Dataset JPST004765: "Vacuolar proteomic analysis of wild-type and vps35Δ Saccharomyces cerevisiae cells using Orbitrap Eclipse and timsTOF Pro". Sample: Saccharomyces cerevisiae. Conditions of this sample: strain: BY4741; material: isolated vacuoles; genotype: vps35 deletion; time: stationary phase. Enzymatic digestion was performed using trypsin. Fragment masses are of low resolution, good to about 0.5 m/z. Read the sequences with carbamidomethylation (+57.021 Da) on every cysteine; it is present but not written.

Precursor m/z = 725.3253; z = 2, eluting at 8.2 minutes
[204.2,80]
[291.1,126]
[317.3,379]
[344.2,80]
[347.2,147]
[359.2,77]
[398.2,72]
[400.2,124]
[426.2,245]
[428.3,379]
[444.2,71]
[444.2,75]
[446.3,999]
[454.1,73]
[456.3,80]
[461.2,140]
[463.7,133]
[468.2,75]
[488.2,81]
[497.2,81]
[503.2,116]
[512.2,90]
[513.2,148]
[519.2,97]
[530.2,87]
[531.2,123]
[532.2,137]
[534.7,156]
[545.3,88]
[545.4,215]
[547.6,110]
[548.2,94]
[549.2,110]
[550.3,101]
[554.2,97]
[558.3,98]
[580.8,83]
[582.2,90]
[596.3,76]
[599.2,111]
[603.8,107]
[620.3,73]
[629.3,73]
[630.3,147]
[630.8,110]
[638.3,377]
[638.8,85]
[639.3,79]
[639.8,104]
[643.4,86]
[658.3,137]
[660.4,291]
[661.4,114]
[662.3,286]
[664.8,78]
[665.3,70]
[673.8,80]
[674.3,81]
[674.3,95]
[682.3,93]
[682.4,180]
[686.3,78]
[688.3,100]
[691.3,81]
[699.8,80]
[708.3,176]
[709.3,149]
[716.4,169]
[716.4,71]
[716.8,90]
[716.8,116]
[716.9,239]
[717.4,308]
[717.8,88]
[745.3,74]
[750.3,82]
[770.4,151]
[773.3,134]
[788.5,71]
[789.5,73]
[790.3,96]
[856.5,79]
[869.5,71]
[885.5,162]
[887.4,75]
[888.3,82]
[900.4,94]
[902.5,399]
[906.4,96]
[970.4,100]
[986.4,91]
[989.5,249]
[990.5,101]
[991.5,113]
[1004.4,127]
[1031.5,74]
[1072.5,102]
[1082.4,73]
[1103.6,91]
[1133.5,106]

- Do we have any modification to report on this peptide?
  No, there is none to report.

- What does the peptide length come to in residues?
  Its length is 14 residues.

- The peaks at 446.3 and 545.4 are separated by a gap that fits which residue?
  Measured gap 99.1 versus residue mass 99.1: a match to valine (V).

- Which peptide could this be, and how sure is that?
  SSDGNSNQDVEIGK
Certainty: 0.99

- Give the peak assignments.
  204.2 (y2) | 317.3 (y3) | 347.2 (b4) | 428.3 (y4-H2O) | 444.2 (b5-NH3) | 446.3 (y4) | 461.2 (b5) | 530.2 (b6-H2O) | 531.2 (b6-NH3) | 545.4 (y5) | 548.2 (b6) | 580.8 (y11++) | 629.3 (y12-H2O++) | 638.3 (y12++) | 643.4 (y6-NH3) | 660.4 (y6) | 661.4 (y6 isotope) | 662.3 (b7) | 716.4 (p-H2O++) | 770.4 (y7-H2O) | 773.3 (b8-NH3) | 788.5 (y7) | 790.3 (b8) | 885.5 (y8-NH3) | 887.4 (b9-H2O) | 888.3 (b9-NH3) | 902.5 (y8) | 986.4 (b10-H2O) | 989.5 (y9) | 990.5 (y9 isotope) | 1004.4 (b10) | 1103.6 (y10) | 1133.5 (b11)

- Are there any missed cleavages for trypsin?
  None present.

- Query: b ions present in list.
  b4, b5, b6, b7, b8, b10 and b11.

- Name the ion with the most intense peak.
  m/z: 446.3 | Ion: y4 | Description: the last 4 residues (EIGK), charge 1+